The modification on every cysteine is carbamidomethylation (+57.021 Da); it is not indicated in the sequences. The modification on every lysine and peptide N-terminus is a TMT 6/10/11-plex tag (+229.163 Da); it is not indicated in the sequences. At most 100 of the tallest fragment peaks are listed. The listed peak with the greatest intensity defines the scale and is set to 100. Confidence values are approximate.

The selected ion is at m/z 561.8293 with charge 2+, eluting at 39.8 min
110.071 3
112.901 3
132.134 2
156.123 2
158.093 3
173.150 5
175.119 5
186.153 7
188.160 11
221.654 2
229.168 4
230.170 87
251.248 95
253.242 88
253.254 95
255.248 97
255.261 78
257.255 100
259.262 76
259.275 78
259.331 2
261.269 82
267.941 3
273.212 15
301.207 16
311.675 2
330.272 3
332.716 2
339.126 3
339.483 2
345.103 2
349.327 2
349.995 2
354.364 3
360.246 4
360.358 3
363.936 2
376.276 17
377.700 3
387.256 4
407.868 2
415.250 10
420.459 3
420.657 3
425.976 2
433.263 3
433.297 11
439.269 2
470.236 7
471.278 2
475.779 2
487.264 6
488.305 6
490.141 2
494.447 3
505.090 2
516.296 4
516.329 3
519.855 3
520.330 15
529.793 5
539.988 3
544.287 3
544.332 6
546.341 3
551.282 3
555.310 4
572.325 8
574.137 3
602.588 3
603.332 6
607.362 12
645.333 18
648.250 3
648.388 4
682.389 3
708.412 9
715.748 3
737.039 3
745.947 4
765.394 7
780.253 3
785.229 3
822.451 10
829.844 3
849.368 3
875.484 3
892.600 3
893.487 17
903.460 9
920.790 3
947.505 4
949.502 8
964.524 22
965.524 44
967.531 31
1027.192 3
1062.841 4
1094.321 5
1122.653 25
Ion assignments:
376.276 y1 +K
433.297 y2 +G
520.330 y3 +S
607.362 y4 +S
708.412 y5 +T
822.451 y6 +N
301.207 b1 +A
415.250 b2 +N
516.296 b3 +T
603.332 b4 +S
273.212 a1
387.256 a2
488.305 a3
1122.653 parent
230.170 intact tag
Rank 1: ANTSSGK (fairly high)
Modified residues: only the fixed ones; Explained intensity: 17%; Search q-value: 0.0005; Source protein: Tetraspanin-18 (MGAL_10B062453, A0A8B6HCH2); Protein positions: 41-47; Taxon: Mytilus galloprovincialis; Precursor neutral mass: 1121.644 Da

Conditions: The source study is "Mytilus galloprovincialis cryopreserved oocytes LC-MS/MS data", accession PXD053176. Taxon: Mytilus galloprovincialis. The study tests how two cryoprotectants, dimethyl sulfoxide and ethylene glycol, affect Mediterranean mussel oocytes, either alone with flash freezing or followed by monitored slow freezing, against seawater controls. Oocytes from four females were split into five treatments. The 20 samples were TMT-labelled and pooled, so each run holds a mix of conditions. Recorded for this sample: material: oocytes; multiplexed conditions: seawater control, DMSO 1.5 M, ethylene glycol 1.5 M, each cryoprotectant with flash freezing or monitored slow freezing; fraction: 4. Digest: trypsin. Instrument: LTQ Orbitrap Elite.